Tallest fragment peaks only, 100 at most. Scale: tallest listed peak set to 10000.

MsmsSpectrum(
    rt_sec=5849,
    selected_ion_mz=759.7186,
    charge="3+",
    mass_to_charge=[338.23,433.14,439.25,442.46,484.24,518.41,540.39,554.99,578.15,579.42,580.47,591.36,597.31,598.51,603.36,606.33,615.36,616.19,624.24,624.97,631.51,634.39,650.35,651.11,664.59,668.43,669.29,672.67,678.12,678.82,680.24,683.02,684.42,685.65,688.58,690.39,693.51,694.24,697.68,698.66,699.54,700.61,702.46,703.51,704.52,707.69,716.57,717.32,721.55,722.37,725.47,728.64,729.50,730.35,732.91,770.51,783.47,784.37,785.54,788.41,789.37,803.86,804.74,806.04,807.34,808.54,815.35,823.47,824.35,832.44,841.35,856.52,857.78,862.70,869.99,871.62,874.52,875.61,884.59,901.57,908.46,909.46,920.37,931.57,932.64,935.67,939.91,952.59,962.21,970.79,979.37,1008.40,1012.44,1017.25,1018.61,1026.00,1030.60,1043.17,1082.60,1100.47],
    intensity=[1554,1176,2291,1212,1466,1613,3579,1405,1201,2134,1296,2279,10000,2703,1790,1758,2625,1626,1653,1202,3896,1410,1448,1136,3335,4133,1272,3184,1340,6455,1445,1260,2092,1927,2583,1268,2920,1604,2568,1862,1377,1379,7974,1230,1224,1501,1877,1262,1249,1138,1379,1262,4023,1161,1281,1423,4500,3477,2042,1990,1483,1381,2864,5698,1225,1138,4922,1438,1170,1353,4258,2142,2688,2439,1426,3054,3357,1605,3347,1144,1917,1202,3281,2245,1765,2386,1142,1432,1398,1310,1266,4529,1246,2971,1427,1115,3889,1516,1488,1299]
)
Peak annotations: 338.23 y(2) | 439.25 y(3) | 518.41 b(4) | 540.39 y(4) | 597.31 y(5) | 631.51 b(5) | 668.43 y(6) | 669.29 y(6) isotope | 697.68 b(13)^2 | 702.46 b(6) or y(13)^2 | 783.47 y(7) | 788.41 y(15)^2 | 841.35 b(16)^2 | 874.52 b(8) | 875.61 b(8) isotope | 884.59 y(8) | 920.37 b(18)^2 | 931.57 b(9) | 970.79 b(19)^2 | 1030.60 b(10) | 1082.60 y(20)^2 or y(10)-H2O | 1100.47 y(10)
Peptide call: LLYQLATAGVFDTTDAGTTYR
ID confidence: confident, 99%
Close rivals: nothing close
Elemental formula: C102H157N25O34
Calculated mass: 2276.1325 Da
Error: +0.7 ppm
Explained intensity: 32%
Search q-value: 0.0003
Order taken from the database: L1-Q4, T7-A8, D12-T13, Y20-R21

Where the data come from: Organisms in this study: Triticum aestivum and [Pennisetum] glaucum subsp. monodii. Sample details: extract: total protein, SDS-PAGE pre-fractionated, in-gel tryptic digest. Protein cleavage by trypsin. Fragmentation was carried out by CID, with LTQ Orbitrap Elite as the instrument. Low-resolution MS/MS; allow 0.5 m/z on fragment masses.